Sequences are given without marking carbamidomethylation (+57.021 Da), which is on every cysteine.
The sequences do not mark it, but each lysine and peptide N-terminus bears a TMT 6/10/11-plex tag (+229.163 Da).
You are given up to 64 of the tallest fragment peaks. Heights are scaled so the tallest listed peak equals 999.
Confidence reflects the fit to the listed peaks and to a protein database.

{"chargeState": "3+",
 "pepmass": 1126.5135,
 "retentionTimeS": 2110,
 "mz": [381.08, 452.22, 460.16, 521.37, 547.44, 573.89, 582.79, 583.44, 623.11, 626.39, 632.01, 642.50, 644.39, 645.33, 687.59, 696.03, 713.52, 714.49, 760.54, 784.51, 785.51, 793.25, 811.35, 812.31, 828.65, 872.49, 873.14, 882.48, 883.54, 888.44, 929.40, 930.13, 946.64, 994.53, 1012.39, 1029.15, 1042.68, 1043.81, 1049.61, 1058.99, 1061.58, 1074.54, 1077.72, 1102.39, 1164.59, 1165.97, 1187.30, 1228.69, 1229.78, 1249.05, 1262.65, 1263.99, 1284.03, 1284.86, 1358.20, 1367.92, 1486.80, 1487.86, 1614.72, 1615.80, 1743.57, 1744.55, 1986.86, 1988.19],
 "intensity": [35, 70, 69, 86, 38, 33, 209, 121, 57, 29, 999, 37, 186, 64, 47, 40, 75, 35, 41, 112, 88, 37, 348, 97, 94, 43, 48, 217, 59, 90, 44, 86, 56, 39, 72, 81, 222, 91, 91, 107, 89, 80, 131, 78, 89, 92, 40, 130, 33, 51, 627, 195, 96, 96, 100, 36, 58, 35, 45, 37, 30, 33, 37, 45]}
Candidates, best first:
1) LALDGETLGEEEQEDEQPPWAS(ph)PSPTSR - 0.95
PTMs: phosphorylation on S22 | Theoretical neutral mass: 3376.5187 Da | Error: -0.0 ppm | Share of listed intensity explained: 68% | Bonds covered: 15 of 27 | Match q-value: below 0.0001 | From protein: Protein scribble homolog (SCRIB, Q14160) | Precursor neutral mass: 3376.519 Da | Order not shown by the fragments: L1-D4, G5-E6, T7-L8, G9-E10, P18-W20, P25-R28
Peak labels: 460.16 (y4); 547.44 (y5); 582.79 (y11-H3PO4++); 626.39 (y6-H2O); 632.01 (y11++); 642.50 (b4); 644.39 (y6); 645.33 (y6 13C); 696.03 (y12++); 713.52 (y7-H3PO4); 714.49 (y7-H3PO4 13C); 760.54 (y13++); 784.51 (y8-H3PO4); 811.35 (y7); 812.31 (y7 13C); 828.65 (b6); 872.49 (b14++); 882.48 (y8); 883.54 (y8 13C); 930.13 (b15++); 946.64 (y16++); 994.53 (b16++); 1042.68 (b8); 1043.81 (b8 13C); 1049.61 (b17-H2O++); 1164.59 (y11-H3PO4); 1228.69 (b10); 1229.78 (b10 13C); 1262.65 (y11); 1284.03 (b21++); 1486.80 (b12); 1487.86 (b12 13C); 1614.72 (b13); 1615.80 (b13 13C); 1988.19 (b16)

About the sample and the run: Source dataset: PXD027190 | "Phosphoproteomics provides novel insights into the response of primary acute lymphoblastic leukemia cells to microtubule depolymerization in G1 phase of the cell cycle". The material is from Homo sapiens. The study asks which protein expression and phosphorylation changes follow microtubule depolymerization by vincristine in G1-phase primary acute lymphoblastic leukemia cells. Elutriated G1 cells were treated with vehicle or vincristine for 12 h, with or without palbociclib pretreatment to block death induction, in biological triplicate and measured by TMT-multiplexed phosphoproteomics and total proteomics. Recorded for this sample: strain: ALL-5 primary acute lymphoblastic leukemia cells; material: cells (G1 phase, elutriated); health: acute lymphoblastic leukemia; medium: Iscove's Modified Dulbecco's Medium with supplements; extract: phosphopeptide enriched (TiO2 and Fe-NTA). Proteins were subjected to digestion with trypsin. Spectra from Orbitrap Fusion Lumos. Fragments were measured at unit resolution, so match them within 0.5 m/z.